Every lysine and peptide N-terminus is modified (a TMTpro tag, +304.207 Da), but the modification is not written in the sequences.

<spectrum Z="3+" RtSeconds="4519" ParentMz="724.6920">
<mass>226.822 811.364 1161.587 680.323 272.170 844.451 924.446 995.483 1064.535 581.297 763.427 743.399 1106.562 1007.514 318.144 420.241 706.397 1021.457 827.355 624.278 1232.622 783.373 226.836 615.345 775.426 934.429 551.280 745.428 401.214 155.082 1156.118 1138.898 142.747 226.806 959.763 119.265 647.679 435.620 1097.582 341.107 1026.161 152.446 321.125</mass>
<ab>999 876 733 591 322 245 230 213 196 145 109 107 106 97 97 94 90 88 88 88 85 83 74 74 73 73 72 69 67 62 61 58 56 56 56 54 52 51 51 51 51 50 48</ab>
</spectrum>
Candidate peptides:
#1 DMEM[Oxidation]LAPGYTQTLEPR, 95%
Modified residues: oxidation on M4 | Chemical formula: C87[13C]7H151N21[15N]2O31S2 | Cleavages seen: 13 of 15 | Observed mass: 2171.054 Da | Stretches of unproven order: T12-L13, P15-R16
Annotated peaks: 1161.587 is y10 | 680.323 is b3 | 272.170 is y2 | 844.451 is y7 | 1064.535 is y9 | 581.297 is y10++ | 743.399 is y6 | 1007.514 is y8 | 318.144 is internal PGY | 420.241 is b1 | 827.355 is b4 | 1232.622 is y11 | 615.345 is y5 | 551.280 is b2 | 401.214 is y3 | 155.082 is internal PG

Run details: The enzyme used for digestion was trypsin. Acquired on Orbitrap Fusion Lumos.